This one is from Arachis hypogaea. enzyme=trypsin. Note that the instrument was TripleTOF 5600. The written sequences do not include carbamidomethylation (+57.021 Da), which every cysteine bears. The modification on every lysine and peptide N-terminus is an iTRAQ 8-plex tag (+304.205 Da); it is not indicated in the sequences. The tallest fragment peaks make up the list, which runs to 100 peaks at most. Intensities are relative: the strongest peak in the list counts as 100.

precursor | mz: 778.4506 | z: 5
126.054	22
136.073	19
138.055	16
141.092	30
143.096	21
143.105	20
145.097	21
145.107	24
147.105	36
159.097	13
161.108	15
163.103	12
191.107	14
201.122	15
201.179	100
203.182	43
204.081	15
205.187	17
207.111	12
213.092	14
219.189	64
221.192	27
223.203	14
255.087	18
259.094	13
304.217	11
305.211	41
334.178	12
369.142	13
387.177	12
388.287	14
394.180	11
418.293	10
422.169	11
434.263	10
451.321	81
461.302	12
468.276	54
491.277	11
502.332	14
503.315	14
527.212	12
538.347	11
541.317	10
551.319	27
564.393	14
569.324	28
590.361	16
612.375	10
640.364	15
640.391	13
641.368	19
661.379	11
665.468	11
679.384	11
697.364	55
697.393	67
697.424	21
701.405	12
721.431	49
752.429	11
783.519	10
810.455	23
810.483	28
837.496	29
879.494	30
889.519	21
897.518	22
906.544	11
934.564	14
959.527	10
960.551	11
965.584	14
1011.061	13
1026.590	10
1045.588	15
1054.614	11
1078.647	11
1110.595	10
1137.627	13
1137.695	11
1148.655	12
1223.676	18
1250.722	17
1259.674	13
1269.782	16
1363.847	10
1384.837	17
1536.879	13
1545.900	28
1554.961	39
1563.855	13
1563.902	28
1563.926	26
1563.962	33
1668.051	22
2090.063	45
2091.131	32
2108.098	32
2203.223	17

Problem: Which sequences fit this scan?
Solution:
#1 YTAGISFSKPDSSASIILGDKGDTIK: 99%

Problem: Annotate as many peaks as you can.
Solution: 451.321 [y1]; 564.393 [y2]; 837.496 [y5]; 1269.782 [y6]; 1384.837 [y7]; 721.431 [y8^2+]; 1554.961 [y9]; 934.564 [y12^2+]; 468.276 [b1]; 569.324 [b2]; 640.364 [b3]; 697.393 [b4]; 810.455 [b5]; 1563.902 [b9]; 1011.061 [b14^2+]; 2108.098 [b15]; 551.319 [b2-18]; 679.384 [b4-18]; 879.494 [b6-18]; 1545.900 [b9-18]; 2090.063 [b15-18]; 2203.223 [b16-18]; 612.375 [a3]; 305.211 [cleaved tag]

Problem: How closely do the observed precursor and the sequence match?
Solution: The m/z should be 778.4466 in theory, so the error is +5.1 ppm.

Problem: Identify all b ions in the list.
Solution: b1, b2, b3, b4, b5, b9, b14 and b15.